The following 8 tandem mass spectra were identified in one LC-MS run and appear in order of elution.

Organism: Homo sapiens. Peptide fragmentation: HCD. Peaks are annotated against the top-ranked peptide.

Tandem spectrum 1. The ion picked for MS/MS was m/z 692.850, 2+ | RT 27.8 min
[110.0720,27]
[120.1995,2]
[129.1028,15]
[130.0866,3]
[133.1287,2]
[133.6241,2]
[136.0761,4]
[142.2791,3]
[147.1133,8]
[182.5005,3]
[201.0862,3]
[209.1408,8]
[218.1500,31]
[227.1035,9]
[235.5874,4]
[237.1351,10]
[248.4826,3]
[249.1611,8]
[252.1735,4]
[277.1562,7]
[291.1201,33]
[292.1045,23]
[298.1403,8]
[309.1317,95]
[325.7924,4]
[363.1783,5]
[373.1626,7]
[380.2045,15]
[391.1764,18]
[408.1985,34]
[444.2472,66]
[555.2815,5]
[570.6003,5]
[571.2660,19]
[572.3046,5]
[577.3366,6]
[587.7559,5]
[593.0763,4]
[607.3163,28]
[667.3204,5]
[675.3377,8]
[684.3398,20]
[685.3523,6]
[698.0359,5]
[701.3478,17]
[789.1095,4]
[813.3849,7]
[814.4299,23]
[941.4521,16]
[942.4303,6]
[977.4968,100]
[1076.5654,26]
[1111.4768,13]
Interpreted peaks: {"y1 +K": 147.11, "y2 +A": 218.15, "y4 +PE": 444.25, "y5 +Q": 572.30, "y6 +E": 701.35, "y7 +L": 814.43, "y8 +Y": 977.50, "y9 +V": 1076.57, "y10²⁺ +H": 607.32, "b3 +GNH": 309.13, "b4 +V": 408.20, "b5 +Y": 571.27, "b7 +LE": 813.38, "b8 +Q": 941.45, "y1-H2O": 129.10, "y1-NH3": 130.09, "y5-NH3": 555.28, "b3-H2O": 291.12, "b3-NH3": 292.10, "b4-NH3": 391.18, "b6-NH3": 667.32, "a4": 380.20, "EA internal": 201.09, "HV-CO internal": 209.14, "PE internal": 227.10, "HV internal": 237.14, "YL-CO internal": 249.16, "YL internal": 277.16, "PEA internal": 298.14, "imm H": 110.07, "imm Y": 136.08}
Assignment: GNHVYLEQPEAK (confidence 0.99)
From protein: Rab11 family-interacting protein 1 (RAB11FIP1, Q6WKZ4)
Measured neutral mass: 1383.685 Da

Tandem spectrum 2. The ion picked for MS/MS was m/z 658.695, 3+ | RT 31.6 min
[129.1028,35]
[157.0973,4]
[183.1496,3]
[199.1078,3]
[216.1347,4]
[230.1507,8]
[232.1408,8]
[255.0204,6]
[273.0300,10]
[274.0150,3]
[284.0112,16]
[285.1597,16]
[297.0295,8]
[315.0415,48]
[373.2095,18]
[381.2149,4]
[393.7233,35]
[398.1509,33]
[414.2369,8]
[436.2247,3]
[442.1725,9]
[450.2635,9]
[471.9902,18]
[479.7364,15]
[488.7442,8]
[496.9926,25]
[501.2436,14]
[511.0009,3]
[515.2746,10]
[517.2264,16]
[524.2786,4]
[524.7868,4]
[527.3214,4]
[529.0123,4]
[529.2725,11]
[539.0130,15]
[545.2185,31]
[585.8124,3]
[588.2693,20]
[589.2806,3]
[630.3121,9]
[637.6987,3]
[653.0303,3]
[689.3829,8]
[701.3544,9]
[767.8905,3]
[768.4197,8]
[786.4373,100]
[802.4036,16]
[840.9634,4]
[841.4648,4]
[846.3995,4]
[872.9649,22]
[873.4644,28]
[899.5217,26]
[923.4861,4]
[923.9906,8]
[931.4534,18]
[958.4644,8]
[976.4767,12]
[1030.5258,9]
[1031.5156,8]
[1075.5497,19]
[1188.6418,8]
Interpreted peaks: {"y3 +PEK": 373.21, "y6 +TSK": 689.38, "y7 +P": 786.44, "y7²⁺": 393.72, "y8 +L": 899.52, "y8²⁺": 450.26, "y14²⁺": 767.89, "y16²⁺ +PL": 872.96, "y17²⁺ +T": 923.49, "b2 +KT": 230.15, "b5 +PLS": 527.32, "b9": 976.48, "b9²⁺": 488.74, "b10 +V": 1075.55, "b11 +L": 1188.64, "y1-H2O": 129.10, "b8-H2O²⁺": 436.22, "b9-H2O": 958.46, "b9-H2O²⁺": 479.74, "b10-H2O²⁺": 529.27, "b11-H2O²⁺": 585.81, "b16-H2O²⁺": 840.96, "TP internal": 199.11, "SK internal": 216.13, "PTSK internal": 414.24, "b16-H2O²⁺ isotope": 841.46, "y16²⁺ isotope": 873.46, "y17²⁺ isotope": 923.99}
Assignment: KTPLSQSM[+15.9949]SVLPTSKPEK (confidence 0.99)
From protein: Rab11 family-interacting protein 1 (RAB11FIP1, Q6WKZ4)
Measured neutral mass: 1973.063 Da

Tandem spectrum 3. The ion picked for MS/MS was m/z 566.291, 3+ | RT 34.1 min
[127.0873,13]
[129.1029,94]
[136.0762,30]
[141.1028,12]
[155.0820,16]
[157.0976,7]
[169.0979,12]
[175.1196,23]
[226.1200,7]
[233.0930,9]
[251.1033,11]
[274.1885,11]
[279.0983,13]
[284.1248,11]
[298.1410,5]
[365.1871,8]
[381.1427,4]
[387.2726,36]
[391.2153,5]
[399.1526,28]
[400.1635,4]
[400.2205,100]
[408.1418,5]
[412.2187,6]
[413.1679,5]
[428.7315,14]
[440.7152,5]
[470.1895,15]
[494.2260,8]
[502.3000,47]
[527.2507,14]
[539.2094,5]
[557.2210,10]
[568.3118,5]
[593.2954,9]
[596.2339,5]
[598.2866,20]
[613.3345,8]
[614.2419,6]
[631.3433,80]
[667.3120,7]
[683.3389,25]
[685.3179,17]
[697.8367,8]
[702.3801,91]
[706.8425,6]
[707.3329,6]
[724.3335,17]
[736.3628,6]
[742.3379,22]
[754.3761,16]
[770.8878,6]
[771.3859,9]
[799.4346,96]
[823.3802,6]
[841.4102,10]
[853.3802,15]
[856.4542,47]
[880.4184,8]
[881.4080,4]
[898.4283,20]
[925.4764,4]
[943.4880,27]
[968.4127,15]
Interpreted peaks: {"y1 +R": 175.12, "y2 +V": 274.19, "y3 +L": 387.27, "y4 +D": 502.30, "y5 +E": 631.34, "y6 +A": 702.38, "y7 +P": 799.43, "y7²⁺": 400.22, "y8 +G": 856.45, "y8²⁺": 428.73, "y9 +S": 943.49, "y14²⁺": 706.84, "y15²⁺ +K": 770.89, "b2 +GV": 157.10, "b6": 568.31, "b7 +D": 683.34, "b8 +A": 754.38, "b9 +S": 841.41, "b10 +G": 898.43, "b13²⁺ +PAE": 598.29, "y5-H2O": 613.33, "y7-H2O²⁺": 391.22, "y9-H2O": 925.48, "y14-H2O²⁺": 697.84, "b8-H2O": 736.36, "b10-H2O": 880.42, "b10-NH3": 881.41, "b10-H2O²⁺": 440.72, "a2": 129.10, "PG-CO internal": 127.09, "PA-CO internal": 141.10, "PG internal": 155.08, "PA internal": 169.10, "GPA internal": 226.12, "PGE internal": 284.12, "PAE internal": 298.14, "PGED internal": 399.15, "KPGE internal": 412.22, "PAED internal": 413.17, "PGEDA internal": 470.19, "PGEDAS internal": 557.22, "y15²⁺ isotope": 771.39}
Assignment: GVKPGEDASGPAEDLVR (confidence 0.99)
From protein: Rab11 family-interacting protein 1 (RAB11FIP1, Q6WKZ4)
Measured neutral mass: 1695.851 Da

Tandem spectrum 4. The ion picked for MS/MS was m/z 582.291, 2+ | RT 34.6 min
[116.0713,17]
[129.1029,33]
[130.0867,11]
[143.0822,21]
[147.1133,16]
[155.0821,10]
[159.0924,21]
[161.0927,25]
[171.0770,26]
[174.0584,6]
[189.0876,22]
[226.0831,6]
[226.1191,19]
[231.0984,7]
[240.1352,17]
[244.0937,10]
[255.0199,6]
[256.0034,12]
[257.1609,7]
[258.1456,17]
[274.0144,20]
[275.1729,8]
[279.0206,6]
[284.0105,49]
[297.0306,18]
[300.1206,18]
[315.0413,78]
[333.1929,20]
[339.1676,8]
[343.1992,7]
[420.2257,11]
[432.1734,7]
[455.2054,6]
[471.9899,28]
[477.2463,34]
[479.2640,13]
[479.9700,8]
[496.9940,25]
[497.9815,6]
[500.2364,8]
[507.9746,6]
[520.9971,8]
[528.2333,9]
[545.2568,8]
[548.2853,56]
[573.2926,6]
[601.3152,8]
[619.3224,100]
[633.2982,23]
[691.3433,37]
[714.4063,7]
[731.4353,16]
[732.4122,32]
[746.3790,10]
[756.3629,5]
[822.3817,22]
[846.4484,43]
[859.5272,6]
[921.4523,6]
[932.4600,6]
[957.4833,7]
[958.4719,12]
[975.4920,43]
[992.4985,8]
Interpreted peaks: {"y1 +K": 147.11, "y2 +W": 333.19, "y3 +S": 420.23, "y4 +G": 477.25, "y5 +A": 548.29, "y6 +A": 619.32, "y7 +L": 732.41, "y8 +N": 846.45, "y9 +E": 975.49, "b2 +ST": 189.09, "b4 +EN": 432.17, "b5 +L": 545.26, "y1-H2O": 129.10, "y1-NH3": 130.09, "y6-H2O": 601.32, "y9-H2O": 957.48, "y9-NH3": 958.47, "b2-H2O": 171.08, "b3-H2O": 300.12, "b5-NH3": 528.23, "a2": 161.09, "AA internal": 143.08, "EN-H2O internal": 226.08, "TE internal": 231.10, "EN internal": 244.09, "imm W": 159.09}
Assignment: STENLAAGSWK (confidence 0.99)
From protein: Rab11 family-interacting protein 1 (RAB11FIP1, Q6WKZ4)
Measured neutral mass: 1162.567 Da

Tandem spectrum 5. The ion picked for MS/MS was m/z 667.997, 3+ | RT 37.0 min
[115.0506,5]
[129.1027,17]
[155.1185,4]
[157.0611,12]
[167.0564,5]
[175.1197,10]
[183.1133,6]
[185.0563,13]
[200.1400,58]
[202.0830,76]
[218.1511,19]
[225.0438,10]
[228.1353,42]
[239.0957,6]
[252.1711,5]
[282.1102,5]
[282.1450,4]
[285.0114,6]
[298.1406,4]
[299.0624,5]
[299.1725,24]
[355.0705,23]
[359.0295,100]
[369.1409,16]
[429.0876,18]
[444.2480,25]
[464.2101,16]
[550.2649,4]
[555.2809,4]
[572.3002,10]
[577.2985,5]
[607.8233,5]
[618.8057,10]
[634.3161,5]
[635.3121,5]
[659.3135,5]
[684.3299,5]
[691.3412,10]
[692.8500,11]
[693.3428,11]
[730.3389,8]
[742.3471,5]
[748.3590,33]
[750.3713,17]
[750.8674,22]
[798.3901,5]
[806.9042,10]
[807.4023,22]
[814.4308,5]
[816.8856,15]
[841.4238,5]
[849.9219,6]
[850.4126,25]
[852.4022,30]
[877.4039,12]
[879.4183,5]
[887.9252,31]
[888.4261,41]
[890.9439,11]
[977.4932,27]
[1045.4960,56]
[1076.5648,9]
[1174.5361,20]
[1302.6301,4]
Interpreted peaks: {"y1 +R": 175.12, "y4 +SSD": 464.21, "y5 +L": 577.30, "y6 +G": 634.32, "y7 +G": 691.34, "y8 +G": 748.36, "y9 +E": 877.40, "y11 +PA": 1045.50, "y12 +E": 1174.54, "y13 +K": 1302.63, "y16²⁺ +GSW": 816.89, "y17²⁺ +A": 852.40, "y18²⁺ +A": 887.93, "b2 +NL": 228.14, "b3 +A": 299.17, "y18-NH3²⁺": 879.42, "b3-NH3": 282.15, "b12-H2O²⁺": 618.81, "a2": 200.14, "EPA internal": 298.14, "y18²⁺ isotope": 888.43}
Assignment: NLAAGSWKEPAEGGGLSSDR (confidence 0.99)
From protein: Rab11 family-interacting protein 1 (RAB11FIP1, Q6WKZ4)
Measured neutral mass: 2000.969 Da

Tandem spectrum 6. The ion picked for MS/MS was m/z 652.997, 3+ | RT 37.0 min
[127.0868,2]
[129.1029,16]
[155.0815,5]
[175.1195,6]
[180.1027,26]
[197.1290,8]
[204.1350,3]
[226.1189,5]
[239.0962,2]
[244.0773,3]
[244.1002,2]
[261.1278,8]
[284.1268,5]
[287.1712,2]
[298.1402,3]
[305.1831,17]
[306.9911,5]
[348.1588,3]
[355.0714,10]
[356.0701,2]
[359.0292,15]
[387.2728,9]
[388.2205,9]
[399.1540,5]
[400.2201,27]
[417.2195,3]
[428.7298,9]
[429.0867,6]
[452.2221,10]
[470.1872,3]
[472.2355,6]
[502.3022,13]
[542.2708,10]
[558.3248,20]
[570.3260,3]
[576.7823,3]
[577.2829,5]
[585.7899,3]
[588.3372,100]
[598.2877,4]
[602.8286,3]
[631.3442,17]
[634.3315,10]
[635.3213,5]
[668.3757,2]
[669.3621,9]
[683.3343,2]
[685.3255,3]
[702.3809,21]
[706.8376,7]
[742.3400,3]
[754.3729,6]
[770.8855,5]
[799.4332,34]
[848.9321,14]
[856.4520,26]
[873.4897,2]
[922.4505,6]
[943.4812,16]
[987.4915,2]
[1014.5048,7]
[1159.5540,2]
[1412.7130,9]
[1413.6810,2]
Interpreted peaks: {"y1 +R": 175.12, "y3 +LV": 387.27, "y4 +D": 502.30, "y5 +E": 631.34, "y6 +A": 702.38, "y7 +P": 799.43, "y7²⁺": 400.22, "y8 +G": 856.45, "y8²⁺": 428.73, "y9 +S": 943.48, "y14²⁺": 706.84, "y15²⁺ +K": 770.89, "y17²⁺ +GV": 848.93, "y18²⁺ +M[+15.9949]": 922.45, "b2 +LM[+15.9949]": 261.13, "b4 +GV": 417.22, "b9²⁺": 472.24, "b10 +A": 1014.50, "b2-CH4SO": 197.13, "PG-CO internal": 127.09, "PG internal": 155.08, "GPA internal": 226.12, "PGE internal": 284.13, "PAE internal": 298.14, "PGED internal": 399.15, "PGEDA internal": 470.19}
Assignment: LM[+15.9949]GVKPGEDASGPAEDLVR (confidence 0.99)
From protein: Rab11 family-interacting protein 1 (RAB11FIP1, Q6WKZ4)
Measured neutral mass: 1955.969 Da

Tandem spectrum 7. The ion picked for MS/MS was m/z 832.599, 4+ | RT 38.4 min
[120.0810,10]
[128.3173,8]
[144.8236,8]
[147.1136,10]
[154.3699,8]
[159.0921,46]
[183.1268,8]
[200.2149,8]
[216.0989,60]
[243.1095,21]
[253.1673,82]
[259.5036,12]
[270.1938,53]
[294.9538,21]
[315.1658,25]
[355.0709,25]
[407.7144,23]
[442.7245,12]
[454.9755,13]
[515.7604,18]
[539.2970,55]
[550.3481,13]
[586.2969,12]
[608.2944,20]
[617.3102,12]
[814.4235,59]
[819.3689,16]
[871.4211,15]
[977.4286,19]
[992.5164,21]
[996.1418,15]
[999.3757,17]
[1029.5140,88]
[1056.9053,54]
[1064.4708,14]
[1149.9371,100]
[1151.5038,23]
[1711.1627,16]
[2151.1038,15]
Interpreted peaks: {"y1 +K": 147.11, "y5": 617.31, "y7 +SD": 819.37, "y10 +SSA": 1064.47, "y11 +S": 1151.50, "y18²⁺": 999.38, "y19²⁺ +D": 1056.91, "y20²⁺ +W": 1149.94, "b2 +LR": 270.19, "b5 +PGD": 539.30, "b7 +FQ": 814.42, "b7²⁺": 407.71, "b9 +SQ": 1029.51, "b10²⁺ +W": 608.29, "b2-NH3": 253.17, "QS internal": 216.10, "imm F": 120.08, "imm W": 159.09}
Assignment: LRPGDFQSQWDEDDNEDESSSASDVM[+15.9949]SHK (confidence 0.90)
From protein: Rab11 family-interacting protein 1 (RAB11FIP1, Q6WKZ4)
Measured neutral mass: 3326.367 Da

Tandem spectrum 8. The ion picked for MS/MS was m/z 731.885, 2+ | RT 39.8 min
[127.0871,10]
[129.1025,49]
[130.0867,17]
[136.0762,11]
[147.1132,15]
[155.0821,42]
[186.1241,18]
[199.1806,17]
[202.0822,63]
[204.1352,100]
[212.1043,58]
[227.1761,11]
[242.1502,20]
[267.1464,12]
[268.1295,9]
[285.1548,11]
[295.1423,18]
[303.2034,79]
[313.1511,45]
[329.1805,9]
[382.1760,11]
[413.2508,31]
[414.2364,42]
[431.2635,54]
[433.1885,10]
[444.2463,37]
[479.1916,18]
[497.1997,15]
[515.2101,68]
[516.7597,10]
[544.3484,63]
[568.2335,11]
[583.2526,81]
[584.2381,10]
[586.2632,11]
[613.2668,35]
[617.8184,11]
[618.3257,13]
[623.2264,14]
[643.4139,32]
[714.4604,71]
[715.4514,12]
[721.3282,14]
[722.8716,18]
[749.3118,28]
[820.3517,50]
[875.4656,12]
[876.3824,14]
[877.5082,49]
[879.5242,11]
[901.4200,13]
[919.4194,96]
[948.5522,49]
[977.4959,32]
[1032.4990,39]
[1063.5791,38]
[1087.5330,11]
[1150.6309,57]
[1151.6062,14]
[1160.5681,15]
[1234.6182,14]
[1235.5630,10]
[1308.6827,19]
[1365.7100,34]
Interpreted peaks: {"y1 +K": 147.11, "y2 +G": 204.14, "y3 +V": 303.20, "y4 +Q": 431.26, "y5 +I": 544.35, "y6 +V": 643.41, "y7 +A": 714.46, "y8 +Y": 877.51, "y9 +A": 948.55, "y10 +D": 1063.58, "y11 +S": 1150.63, "y13 +GT": 1308.68, "y14 +G": 1365.71, "b2 +PG": 155.08, "b3 +G": 212.10, "b4 +T": 313.15, "b6 +SD": 515.21, "b8 +AY": 749.31, "b9 +A": 820.35, "b10 +V": 919.42, "b11 +I": 1032.50, "b12 +Q": 1160.57, "y1-H2O": 129.10, "y1-NH3": 130.09, "y2-H2O": 186.12, "y4-H2O": 413.25, "y4-NH3": 414.24, "y12-NH3": 1234.62, "y12-NH3²⁺": 617.82, "b4-H2O": 295.14, "b5-H2O": 382.18, "b6-H2O": 497.20, "b7-H2O": 568.23, "b10-H2O": 901.42, "a2": 127.09, "a4": 285.15, "p-H2O²⁺": 722.87, "IQ internal": 242.15, "imm Y": 136.08, "y12-NH3²⁺ isotope": 618.33}
Assignment: PGGTSDAYAVIQVGK (confidence 0.99)
From protein: Rab11 family-interacting protein 1 (RAB11FIP1, Q6WKZ4)
Measured neutral mass: 1461.755 Da